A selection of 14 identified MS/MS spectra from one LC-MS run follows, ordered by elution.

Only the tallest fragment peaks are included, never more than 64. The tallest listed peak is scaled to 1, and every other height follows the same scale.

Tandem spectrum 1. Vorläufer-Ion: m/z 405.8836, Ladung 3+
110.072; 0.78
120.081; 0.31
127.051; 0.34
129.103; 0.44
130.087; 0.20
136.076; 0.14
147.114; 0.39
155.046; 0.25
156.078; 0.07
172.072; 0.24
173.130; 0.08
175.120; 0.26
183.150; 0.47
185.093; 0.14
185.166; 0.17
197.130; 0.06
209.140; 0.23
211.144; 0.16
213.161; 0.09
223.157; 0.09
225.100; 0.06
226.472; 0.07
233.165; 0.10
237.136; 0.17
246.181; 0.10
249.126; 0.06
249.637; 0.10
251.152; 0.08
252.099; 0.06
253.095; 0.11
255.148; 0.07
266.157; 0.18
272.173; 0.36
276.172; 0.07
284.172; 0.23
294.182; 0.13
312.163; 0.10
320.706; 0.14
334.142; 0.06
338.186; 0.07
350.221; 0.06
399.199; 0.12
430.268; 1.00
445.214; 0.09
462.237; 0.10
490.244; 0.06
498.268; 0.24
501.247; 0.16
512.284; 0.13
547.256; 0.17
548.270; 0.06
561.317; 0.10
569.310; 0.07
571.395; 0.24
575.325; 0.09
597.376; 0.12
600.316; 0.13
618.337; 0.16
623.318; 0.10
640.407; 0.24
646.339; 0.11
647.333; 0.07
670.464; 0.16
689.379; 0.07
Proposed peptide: KFEGLELDHK
Match confidence: 0.99
Formula: C55H86N14O17 | Order taken from the database: K1-F2, E3-G4
Peaks accounted for:
147.114	y(1)
284.172	y(2)
399.199	y(3)
512.284	y(4)
276.172	b(2)
462.237	b(4)
575.325	b(5)
129.103	y(1)-H2O
130.087	y(1)-NH3
623.318	y(5)-H2O
312.163	y(5)-H2O++
445.214	b(4)-NH3
334.142	int(FEG)
110.072	H immonium
120.081	F immonium

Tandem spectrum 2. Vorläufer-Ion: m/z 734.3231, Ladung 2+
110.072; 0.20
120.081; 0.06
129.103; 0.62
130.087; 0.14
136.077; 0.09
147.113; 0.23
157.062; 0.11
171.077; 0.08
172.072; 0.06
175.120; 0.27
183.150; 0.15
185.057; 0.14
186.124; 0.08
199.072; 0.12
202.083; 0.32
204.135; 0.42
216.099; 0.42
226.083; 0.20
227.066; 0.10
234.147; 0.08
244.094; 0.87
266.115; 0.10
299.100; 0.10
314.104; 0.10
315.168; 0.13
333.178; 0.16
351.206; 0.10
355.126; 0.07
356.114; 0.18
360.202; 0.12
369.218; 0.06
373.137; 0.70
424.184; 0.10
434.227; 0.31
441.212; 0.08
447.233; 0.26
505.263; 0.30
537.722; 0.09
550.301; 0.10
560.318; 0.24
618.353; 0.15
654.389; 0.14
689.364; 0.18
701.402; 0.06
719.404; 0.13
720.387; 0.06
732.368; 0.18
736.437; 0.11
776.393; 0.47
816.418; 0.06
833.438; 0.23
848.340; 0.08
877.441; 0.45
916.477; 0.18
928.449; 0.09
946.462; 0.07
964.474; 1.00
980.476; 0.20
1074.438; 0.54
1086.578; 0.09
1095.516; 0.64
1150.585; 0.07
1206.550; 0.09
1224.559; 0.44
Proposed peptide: NEEMSTSELSGGAR
Match confidence: 0.99
Formula: C56H94N18O26S | Order taken from the database: N1-E2, G11-A13
Peaks accounted for:
175.120	y(1)
360.202	y(4)
447.233	y(5)
560.318	y(6)
689.364	y(7)
776.393	y(8)
877.441	y(9)
964.474	y(10)
1095.516	y(11)
1224.559	y(12)
244.094	b(2)
373.137	b(3)
946.462	y(10)-H2O
1206.550	y(12)-H2O
226.083	b(2)-H2O
227.066	b(2)-NH3
355.126	b(3)-H2O
356.114	b(3)-NH3
216.099	a(2)
202.083	int(SGG)
315.168	int(LSGG)

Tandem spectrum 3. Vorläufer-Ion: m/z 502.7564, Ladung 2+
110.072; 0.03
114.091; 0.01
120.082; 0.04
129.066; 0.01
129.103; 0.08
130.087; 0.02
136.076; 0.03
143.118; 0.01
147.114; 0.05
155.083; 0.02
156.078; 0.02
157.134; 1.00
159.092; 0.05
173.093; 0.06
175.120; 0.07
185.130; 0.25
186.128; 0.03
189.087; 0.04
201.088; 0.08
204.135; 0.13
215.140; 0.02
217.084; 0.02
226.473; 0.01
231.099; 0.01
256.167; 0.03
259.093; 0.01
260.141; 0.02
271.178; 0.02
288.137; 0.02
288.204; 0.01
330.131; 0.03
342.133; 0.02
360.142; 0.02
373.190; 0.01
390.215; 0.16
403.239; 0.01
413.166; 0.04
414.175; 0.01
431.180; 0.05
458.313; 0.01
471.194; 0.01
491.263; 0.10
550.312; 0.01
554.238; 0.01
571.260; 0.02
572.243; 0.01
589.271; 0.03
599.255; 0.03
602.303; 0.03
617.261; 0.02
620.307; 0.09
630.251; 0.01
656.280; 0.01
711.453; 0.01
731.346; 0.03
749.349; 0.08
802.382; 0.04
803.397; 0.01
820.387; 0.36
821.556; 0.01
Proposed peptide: AIAEETWGK
Match confidence: 0.99
Formula: C45H69N11O15 | Order taken from the database: A1-I2
Peaks accounted for:
147.114	y(1)
204.135	y(2)
390.215	y(3)
491.263	y(4)
620.307	y(5)
749.349	y(6)
820.387	y(7)
185.130	b(2)
256.167	b(3)
129.103	y(1)-H2O
130.087	y(1)-NH3
373.190	y(3)-NH3
731.346	y(6)-H2O
802.382	y(7)-H2O
157.134	a(2)
173.093	int(AE-CO)
201.088	int(AE)
231.099	int(ET)
259.093	int(EE)
260.141	int(TW-CO)
288.137	int(TW)
330.131	int(AEE)
342.133	int(EET-H2O)
360.142	int(EET)
431.180	int(AEET)
159.092	W immonium

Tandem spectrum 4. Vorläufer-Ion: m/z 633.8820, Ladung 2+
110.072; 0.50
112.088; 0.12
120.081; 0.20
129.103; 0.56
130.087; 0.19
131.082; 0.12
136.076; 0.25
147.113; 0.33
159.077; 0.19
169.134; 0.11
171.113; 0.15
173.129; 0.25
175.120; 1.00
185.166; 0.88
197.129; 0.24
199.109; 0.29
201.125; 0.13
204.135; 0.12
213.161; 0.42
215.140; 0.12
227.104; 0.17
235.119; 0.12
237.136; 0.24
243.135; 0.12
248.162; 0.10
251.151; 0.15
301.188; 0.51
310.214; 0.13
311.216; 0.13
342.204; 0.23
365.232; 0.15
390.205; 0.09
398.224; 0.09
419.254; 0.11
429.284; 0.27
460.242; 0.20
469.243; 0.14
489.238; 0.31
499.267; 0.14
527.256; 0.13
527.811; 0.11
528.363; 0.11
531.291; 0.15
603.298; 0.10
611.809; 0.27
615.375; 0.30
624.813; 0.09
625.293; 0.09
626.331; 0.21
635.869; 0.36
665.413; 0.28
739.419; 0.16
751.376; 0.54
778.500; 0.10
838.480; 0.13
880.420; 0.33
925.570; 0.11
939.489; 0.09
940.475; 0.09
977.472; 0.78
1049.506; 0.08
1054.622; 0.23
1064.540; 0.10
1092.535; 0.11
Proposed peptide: VIEFLHVKPGK
Match confidence: 0.99
Formula: C61H99N15O14 | Order taken from the database: V1-I2
Peaks accounted for:
147.113	y(1)
204.135	y(2)
301.188	y(3)
429.284	y(4)
665.413	y(6)
778.500	y(7)
925.570	y(8)
527.811	y(9)++
213.161	b(2)
342.204	b(3)
739.419	b(6)
838.480	b(7)
129.103	y(1)-H2O
130.087	y(1)-NH3
185.166	a(2)
365.232	int(HVK)
390.205	int(IEF)
398.224	int(FLH)
110.072	H immonium
120.081	F immonium
Likely also present: SAMPEGYVQER (2+, m/z 633.79): b(2) 159.077, y(1) 175.120, y(4) 531.291, y(6) 751.376, y(7) 880.420, y(8) 977.472

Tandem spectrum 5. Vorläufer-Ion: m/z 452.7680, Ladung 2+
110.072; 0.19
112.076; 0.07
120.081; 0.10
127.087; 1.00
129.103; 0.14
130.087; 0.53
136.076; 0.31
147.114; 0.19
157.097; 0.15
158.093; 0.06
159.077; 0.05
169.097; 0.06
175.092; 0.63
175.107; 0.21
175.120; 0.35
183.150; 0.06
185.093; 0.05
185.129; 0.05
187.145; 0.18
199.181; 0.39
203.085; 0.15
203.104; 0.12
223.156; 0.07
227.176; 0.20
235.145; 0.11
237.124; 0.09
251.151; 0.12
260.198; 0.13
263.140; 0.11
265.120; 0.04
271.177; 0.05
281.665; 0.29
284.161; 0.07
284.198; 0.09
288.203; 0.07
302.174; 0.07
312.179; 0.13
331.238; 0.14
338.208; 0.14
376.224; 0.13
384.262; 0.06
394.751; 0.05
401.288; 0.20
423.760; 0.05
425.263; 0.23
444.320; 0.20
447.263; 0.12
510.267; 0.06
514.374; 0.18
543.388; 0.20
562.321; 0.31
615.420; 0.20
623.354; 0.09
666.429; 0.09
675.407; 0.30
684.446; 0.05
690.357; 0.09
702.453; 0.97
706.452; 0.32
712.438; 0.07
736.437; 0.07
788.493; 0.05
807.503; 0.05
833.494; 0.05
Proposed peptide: AMSTILLR
Match confidence: 0.99
Formula: C39H73N11O11S | Order taken from the database: none
Peaks accounted for:
175.120	y(1)
288.203	y(2)
401.288	y(3)
514.374	y(4)
615.420	y(5)
702.453	y(6)
833.494	y(7)
203.085	b(2)
158.093	y(1)-NH3
271.177	y(2)-NH3
384.262	y(3)-NH3
684.446	y(6)-H2O
175.092	a(2)
284.161	int(STI-H2O)
302.174	int(STI)

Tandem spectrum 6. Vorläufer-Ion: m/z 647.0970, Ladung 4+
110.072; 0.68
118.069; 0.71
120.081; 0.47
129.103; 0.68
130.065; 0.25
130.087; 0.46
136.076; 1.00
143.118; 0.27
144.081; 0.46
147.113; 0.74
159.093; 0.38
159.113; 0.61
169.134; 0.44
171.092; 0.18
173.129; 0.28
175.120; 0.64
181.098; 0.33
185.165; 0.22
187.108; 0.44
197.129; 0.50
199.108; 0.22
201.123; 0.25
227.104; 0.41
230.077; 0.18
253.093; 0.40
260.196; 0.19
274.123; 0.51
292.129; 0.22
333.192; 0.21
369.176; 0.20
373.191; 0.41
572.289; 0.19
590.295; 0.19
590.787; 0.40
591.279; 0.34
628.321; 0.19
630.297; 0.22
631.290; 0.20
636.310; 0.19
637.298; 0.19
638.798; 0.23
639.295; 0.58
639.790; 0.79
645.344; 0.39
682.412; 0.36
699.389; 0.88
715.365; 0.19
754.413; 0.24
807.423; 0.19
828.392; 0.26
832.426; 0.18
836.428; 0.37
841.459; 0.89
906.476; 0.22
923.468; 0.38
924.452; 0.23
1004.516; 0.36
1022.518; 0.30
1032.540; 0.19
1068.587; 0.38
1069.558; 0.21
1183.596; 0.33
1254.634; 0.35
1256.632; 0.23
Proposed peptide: VSSIAEQHGIPVIADGGISNSGHIVK
Match confidence: 0.90
Formula: C112H185N33O37 | Order taken from the database: V1-S2, S3-Q7, H8-I10, P11-I13, G16-I18, N20-V25
Peaks accounted for:
147.113	y(1)
754.413	y(7)
841.459	y(8)
1068.587	y(11)
1183.596	y(12)
1254.634	y(13)
187.108	b(2)
715.365	b(7)
1022.518	b(10)
129.103	y(1)-H2O
130.087	y(1)-NH3
1004.516	b(10)-H2O
807.423	b(17)-H2O++
159.113	a(2)
230.077	int(DGG)
110.072	H immonium

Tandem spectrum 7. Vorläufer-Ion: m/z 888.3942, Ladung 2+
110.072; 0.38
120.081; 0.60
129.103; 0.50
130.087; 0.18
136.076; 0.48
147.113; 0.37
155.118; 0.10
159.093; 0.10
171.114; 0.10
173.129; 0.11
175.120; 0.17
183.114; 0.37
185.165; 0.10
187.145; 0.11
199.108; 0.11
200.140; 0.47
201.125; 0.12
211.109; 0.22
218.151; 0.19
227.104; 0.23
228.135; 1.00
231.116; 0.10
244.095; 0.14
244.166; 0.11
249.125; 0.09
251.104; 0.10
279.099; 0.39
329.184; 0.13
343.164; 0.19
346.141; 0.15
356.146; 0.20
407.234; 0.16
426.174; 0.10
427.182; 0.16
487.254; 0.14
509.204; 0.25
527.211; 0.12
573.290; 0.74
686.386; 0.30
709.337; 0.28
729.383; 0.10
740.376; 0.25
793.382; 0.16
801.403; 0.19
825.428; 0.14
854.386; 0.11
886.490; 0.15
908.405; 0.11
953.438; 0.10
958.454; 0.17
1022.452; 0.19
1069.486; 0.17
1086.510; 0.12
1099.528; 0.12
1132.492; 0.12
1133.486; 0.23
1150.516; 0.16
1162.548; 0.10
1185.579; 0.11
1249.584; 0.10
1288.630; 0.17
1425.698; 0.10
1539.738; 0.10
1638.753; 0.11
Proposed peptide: YDFTVQNDGDDVM[Oxidation]LK
Match confidence: 0.99
Formula: C76H114N18O29S | Order taken from the database: Y1-D2, G9-V12, M13-L14
Peaks accounted for:
147.113	y(1)
407.234	y(3)
793.382	y(7)
908.405	y(8)
1022.452	y(9)
1150.516	y(10)
1249.584	y(11)
279.099	b(2)
426.174	b(3)
527.211	b(4)
129.103	y(1)-H2O
130.087	y(1)-NH3
729.383	y(7)-CH4SO
958.454	y(9)-CH4SO
1086.510	y(10)-CH4SO
1132.492	y(10)-H2O
1133.486	y(10)-NH3
1185.579	y(11)-CH4SO
509.204	b(4)-H2O
251.104	a(2)
329.184	int(TVQ)
120.081	F immonium
136.076	Y immonium

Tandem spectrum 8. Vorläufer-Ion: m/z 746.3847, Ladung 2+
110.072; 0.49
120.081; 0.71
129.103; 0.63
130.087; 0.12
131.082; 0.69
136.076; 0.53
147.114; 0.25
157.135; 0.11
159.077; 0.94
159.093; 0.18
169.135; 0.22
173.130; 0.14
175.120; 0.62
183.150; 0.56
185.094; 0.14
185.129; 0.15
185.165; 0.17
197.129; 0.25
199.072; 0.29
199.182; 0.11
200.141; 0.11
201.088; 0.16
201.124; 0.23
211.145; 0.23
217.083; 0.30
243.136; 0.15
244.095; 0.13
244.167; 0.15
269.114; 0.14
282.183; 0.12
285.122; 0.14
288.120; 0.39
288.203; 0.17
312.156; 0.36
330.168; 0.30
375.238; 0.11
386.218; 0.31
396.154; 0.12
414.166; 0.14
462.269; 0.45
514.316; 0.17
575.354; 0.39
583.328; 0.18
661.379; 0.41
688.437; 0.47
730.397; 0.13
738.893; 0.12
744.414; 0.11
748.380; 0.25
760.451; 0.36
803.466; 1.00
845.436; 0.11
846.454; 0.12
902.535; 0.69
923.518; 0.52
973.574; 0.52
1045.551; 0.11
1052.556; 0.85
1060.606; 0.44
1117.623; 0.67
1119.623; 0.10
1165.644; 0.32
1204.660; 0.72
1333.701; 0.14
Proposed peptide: SAESGSAVDIISSLR
Match confidence: 0.99
Formula: C61H106N18O25 | Order taken from the database: S1-A2
Peaks accounted for:
175.120	y(1)
288.203	y(2)
375.238	y(3)
462.269	y(4)
575.354	y(5)
688.437	y(6)
803.466	y(7)
902.535	y(8)
973.574	y(9)
1060.606	y(10)
1117.623	y(11)
1204.660	y(12)
1333.701	y(13)
159.077	b(2)
288.120	b(3)
414.166	b(5)-H2O
131.082	a(2)
173.130	int(IS-CO)
199.072	int(ES-H2O)
201.088	int(AE)
201.124	int(IS)
217.083	int(ES)

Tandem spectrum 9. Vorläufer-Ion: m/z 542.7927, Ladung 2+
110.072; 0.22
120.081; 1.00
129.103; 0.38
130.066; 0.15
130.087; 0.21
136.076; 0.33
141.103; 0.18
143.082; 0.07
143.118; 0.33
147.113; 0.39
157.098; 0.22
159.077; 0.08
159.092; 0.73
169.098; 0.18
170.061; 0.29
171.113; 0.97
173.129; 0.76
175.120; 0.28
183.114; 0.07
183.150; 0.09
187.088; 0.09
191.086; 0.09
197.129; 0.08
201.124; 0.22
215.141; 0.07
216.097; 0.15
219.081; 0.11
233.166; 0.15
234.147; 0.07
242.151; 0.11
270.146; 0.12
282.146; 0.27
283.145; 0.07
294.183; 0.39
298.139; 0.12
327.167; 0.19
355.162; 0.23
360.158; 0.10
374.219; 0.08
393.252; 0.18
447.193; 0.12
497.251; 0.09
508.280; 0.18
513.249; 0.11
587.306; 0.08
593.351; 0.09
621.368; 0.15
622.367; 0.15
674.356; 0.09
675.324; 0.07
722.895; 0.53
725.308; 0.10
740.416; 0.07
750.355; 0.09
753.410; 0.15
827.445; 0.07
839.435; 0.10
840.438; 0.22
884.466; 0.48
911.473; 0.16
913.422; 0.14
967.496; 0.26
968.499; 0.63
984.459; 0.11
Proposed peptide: SIGSFFSALR
Match confidence: 0.99
Formula: C50H77N13O14 | Order taken from the database: S1-I2, F5-L9
Peaks accounted for:
175.120	y(1)
740.416	y(6)
827.445	y(7)
884.466	y(8)
201.124	b(2)
183.114	b(2)-H2O
327.167	b(4)-H2O
173.129	a(2)
120.081	F immonium

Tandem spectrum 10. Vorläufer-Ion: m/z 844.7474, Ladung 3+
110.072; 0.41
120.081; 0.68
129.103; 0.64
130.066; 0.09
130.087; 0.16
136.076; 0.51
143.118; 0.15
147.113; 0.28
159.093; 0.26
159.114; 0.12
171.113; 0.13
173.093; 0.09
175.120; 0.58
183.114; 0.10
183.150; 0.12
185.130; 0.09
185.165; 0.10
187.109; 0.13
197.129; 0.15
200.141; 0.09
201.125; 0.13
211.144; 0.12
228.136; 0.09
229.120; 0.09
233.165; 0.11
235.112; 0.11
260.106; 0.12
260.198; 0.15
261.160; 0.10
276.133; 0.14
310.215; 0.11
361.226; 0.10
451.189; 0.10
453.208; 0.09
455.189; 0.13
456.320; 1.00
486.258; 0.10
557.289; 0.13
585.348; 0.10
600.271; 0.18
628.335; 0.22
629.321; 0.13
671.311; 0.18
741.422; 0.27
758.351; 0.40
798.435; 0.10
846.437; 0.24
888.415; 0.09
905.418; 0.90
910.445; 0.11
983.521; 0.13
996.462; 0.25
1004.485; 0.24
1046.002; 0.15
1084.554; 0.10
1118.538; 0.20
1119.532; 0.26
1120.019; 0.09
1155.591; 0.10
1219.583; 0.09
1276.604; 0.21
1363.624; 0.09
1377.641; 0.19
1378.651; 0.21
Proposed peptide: KDEIAALGGQTATGTNVFSAFYDR
Match confidence: 0.99
Formula: C111H170N30O38 | Order taken from the database: K1-I4, G9-Q10, Y22-D23
Peaks accounted for:
175.120	y(1)
453.208	y(3)
600.271	y(4)
671.311	y(5)
758.351	y(6)
905.418	y(7)
1004.485	y(8)
1118.538	y(9)
1219.583	y(10)
1276.604	y(11)
1377.641	y(12)
486.258	b(4)
557.289	b(5)
628.335	b(6)
741.422	b(7)
798.435	b(8)
983.521	b(10)
1084.554	b(11)
1155.591	b(12)
143.118	int(LG-CO)
171.113	int(LG)
173.093	int(TA)
185.130	int(IA)
228.136	int(LGG)
120.081	F immonium
136.076	Y immonium
1119.532	y(9) isotope
1378.651	y(12) isotope

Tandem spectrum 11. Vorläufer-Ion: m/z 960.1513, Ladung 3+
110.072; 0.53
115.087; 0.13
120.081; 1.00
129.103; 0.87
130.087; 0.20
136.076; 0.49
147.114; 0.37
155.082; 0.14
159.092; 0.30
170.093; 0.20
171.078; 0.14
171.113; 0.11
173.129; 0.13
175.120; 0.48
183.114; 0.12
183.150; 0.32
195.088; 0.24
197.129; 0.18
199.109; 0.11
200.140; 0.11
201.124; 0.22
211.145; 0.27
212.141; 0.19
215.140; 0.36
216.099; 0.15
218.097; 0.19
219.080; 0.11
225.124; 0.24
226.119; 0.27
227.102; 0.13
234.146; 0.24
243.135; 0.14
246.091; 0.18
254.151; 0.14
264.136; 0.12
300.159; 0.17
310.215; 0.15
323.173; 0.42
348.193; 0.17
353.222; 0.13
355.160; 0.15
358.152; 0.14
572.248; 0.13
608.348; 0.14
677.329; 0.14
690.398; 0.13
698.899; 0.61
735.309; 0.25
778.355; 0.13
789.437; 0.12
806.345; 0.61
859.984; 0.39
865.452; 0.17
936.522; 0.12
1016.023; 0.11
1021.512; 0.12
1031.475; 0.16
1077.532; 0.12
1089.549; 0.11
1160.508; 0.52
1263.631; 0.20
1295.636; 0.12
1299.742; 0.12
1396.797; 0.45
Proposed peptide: HFDTAYAPGAEPPQPPEGPIVVFINSK
Match confidence: 0.90
Formula: C134H196N32O39 | Order taken from the database: H1-F2, D3-A5, P8-A10, P12-Q14, P16-V22, F23-I24
Peaks accounted for:
147.114	y(1)
234.146	y(2)
348.193	y(3)
608.348	y(5)
1299.742	y(12)
1396.797	y(13)
698.899	y(13)++
859.984	y(16)++
865.452	y(25)+++
572.248	b(5)
735.309	b(6)
806.345	b(7)
1031.475	b(10)
1160.508	b(11)
129.103	y(1)-H2O
130.087	y(1)-NH3
690.398	y(6)-NH3
1077.532	b(21)-H2O++
778.355	a(7)
155.082	int(PG)
183.150	int(PI-CO)
199.109	int(EP-CO)
211.145	int(PI)
226.119	int(PQ)
227.102	int(EP)
310.215	int(PIV)
323.173	int(PPQ)
110.072	H immonium
120.081	F immonium
136.076	Y immonium

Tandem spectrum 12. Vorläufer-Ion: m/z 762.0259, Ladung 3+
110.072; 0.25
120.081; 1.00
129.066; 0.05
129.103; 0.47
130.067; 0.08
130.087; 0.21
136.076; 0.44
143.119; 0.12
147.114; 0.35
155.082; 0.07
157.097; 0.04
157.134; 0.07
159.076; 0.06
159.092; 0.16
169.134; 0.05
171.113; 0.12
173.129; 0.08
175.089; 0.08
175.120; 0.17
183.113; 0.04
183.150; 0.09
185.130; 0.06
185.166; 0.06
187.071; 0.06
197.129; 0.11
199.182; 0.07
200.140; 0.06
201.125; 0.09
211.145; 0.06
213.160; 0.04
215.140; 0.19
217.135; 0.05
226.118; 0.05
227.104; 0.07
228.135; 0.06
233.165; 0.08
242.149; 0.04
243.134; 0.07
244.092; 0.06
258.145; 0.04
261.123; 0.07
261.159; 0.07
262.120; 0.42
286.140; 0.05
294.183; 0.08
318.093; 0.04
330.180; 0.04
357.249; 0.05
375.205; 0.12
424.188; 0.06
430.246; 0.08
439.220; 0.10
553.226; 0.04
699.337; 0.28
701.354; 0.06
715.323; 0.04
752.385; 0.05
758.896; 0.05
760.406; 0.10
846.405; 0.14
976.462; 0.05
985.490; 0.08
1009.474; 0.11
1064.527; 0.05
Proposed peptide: FNIVSPGADM[Oxidation]NLYFPYYEK
Match confidence: 0.90
Formula: C108H150N22O31S | Order taken from the database: F1-N2, V4-L12, P15-Y16, Y17-E18
Peaks accounted for:
147.114	y(1)
439.220	y(3)
699.337	y(5)
846.405	y(6)
1009.474	y(7)
262.120	b(2)
375.205	b(3)
129.103	y(1)-H2O
130.087	y(1)-NH3
258.145	y(2)-H2O
130.067	y(2)-NH3++
129.066	int(GA)
155.082	int(PG)
159.076	int(AD-CO)
185.166	int(IV-CO)
187.071	int(AD)
200.140	int(NI-CO)
213.160	int(IV)
226.118	int(PGA)
228.135	int(NI)
244.092	int(GAD)
261.123	int(PY)
424.188	int(PYY)
120.081	F immonium
136.076	Y immonium

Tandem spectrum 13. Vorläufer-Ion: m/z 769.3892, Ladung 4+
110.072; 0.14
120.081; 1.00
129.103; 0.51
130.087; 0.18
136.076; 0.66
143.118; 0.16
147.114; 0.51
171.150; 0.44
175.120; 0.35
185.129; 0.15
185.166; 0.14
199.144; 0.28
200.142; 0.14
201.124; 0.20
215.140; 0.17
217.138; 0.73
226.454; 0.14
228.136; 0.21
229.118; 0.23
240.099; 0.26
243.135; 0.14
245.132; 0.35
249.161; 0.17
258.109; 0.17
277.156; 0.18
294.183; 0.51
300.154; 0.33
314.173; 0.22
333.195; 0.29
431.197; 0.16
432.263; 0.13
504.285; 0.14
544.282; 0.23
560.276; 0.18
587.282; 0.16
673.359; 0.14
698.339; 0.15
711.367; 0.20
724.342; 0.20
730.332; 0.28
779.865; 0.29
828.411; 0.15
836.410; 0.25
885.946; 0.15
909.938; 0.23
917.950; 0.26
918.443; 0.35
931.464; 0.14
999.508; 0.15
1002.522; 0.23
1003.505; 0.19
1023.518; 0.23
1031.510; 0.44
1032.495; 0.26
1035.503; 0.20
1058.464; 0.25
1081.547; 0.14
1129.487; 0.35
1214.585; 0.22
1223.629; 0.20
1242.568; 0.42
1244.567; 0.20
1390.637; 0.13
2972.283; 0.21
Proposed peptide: MILDAIEQVGGIYLVTADHGNAEDM[Oxidation]VKR
Match confidence: 0.90
Formula: C132H216N36O44S2 | Order taken from the database: M1-I2, L3-A5, I6-V9, G10-I12, T16-H19, G20-K27
Peaks accounted for:
175.120	y(1)
1035.503	y(9)
730.332	y(13)++
779.865	y(14)++
836.410	y(15)++
917.950	y(16)++
1031.510	y(19)++
245.132	b(2)
544.282	b(5)
698.339	y(13)-CH4SO++
885.946	y(16)-CH4SO++
999.508	y(19)-CH4SO++
1223.629	b(12)-NH3
217.138	a(2)
228.136	int(GGI)
300.154	int(LDA)
314.173	int(AIE)
110.072	H immonium
136.076	Y immonium
918.443	y(16)++ isotope

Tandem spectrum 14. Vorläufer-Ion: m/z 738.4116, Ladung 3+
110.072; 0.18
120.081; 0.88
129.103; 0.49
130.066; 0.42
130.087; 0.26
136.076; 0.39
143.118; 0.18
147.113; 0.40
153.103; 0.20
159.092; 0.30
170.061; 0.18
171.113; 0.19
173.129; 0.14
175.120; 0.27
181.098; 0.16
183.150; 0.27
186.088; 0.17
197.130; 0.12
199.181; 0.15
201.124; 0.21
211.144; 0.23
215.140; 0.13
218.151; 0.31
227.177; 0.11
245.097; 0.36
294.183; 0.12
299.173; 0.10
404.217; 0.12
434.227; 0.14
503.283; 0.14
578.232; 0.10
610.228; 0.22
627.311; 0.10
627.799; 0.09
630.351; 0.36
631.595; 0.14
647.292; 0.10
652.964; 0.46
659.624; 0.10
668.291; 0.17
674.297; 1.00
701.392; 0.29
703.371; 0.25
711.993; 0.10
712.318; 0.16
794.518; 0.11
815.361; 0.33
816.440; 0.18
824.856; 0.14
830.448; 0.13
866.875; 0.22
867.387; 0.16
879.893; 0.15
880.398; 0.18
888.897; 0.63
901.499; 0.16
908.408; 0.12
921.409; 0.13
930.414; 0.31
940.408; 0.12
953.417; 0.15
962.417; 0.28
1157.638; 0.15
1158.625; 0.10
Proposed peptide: VAIFDVGQLIGQATVAPVTADK
Match confidence: 0.90
Formula: C100H165N25O31 | Order taken from the database: V1-A2, I3-Q8, G11-A13, T14-V15, P17-V18, T19-D21
Peaks accounted for:
147.113	y(1)
434.227	y(4)
630.351	y(6)
701.392	y(7)
901.499	y(9)
1157.638	y(12)
171.113	b(2)
830.448	b(8)
129.103	y(1)-H2O
130.087	y(1)-NH3
153.103	b(2)-H2O
143.118	a(2)
299.173	int(GQL)
120.081	F immonium

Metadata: Proteins were proteolysed with trypsin. The data were collected using HCD fragmentation.